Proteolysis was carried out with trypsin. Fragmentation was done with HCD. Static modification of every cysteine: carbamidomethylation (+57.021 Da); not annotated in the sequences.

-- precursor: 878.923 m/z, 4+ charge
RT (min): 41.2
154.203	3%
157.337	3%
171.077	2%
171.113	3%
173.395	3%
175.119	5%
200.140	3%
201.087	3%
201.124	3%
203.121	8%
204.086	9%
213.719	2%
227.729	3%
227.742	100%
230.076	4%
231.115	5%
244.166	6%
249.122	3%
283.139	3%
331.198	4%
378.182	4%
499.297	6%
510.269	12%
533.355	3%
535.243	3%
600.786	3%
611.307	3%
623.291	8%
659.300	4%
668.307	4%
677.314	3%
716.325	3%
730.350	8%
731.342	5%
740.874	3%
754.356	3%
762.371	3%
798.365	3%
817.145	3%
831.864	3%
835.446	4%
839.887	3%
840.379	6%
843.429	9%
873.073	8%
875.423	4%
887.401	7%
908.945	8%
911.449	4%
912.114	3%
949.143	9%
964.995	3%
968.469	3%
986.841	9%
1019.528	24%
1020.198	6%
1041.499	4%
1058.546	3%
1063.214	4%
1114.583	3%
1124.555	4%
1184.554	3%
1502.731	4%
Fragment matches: y1 (175.119), y4 (623.291), y6 (835.446), y8 (1019.528), y8++ (510.269), y15++ (908.945), y20++ (1124.555), b2 (201.087)
Proposed peptide: AESTSSISSTNSLSAATTPTVENEQPSLVWFDR - 60%